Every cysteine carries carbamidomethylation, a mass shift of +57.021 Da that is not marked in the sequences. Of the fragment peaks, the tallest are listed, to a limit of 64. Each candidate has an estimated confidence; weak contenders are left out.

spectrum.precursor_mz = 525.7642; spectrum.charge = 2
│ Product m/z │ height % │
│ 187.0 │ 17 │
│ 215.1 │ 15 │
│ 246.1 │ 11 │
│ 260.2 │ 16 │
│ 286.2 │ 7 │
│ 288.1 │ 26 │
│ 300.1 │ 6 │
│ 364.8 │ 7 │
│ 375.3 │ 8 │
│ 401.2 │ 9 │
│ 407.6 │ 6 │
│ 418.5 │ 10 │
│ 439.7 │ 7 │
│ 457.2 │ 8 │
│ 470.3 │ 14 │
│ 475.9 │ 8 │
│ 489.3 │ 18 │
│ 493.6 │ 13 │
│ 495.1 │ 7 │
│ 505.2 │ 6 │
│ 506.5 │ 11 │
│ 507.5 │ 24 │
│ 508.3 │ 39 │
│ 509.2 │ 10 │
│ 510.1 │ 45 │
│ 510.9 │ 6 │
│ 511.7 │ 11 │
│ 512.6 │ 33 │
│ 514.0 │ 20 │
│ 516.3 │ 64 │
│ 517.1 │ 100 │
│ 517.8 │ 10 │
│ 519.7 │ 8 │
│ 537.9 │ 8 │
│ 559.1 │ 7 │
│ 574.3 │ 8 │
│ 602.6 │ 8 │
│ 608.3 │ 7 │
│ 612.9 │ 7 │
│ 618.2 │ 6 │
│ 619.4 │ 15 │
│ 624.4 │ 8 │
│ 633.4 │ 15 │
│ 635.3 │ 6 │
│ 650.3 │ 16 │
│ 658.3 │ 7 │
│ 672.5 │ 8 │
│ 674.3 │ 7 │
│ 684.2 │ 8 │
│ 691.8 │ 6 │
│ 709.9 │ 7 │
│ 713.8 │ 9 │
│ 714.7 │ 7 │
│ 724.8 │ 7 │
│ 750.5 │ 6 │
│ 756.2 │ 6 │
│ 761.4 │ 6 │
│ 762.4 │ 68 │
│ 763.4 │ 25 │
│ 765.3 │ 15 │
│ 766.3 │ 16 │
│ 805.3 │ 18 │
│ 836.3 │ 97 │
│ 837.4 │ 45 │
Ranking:
#1 TLADQFEAR 0.99
Calculated mass: 1049.5142 Da
Error: -0.3 ppm
Cleavages seen: 5 of 8
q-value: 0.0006
Neutral mass: 1049.514 Da
Order taken from the database: T1-L2, Q5-F6, A8-R9
Ion assignments:
187.0 a2
215.1 b2
246.1 y2
286.2 b3
375.3 y3
401.2 b4
505.2 y4-NH3
517.1 precursor-H2O^2+
650.3 y5
658.3 b6-H2O
765.3 y6
805.3 b7
836.3 y7
837.4 y7 M+1

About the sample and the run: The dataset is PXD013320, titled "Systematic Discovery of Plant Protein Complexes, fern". The analysed material came from Ceratopteris richardii. Sample conditions: run type: fraction series; material: frond extract; extract: native extract, size exclusion chromatography. Protein digestion was performed with trypsin. Instrument for these spectra: Orbitrap Fusion. Fragment m/z values are accurate only to about 0.5.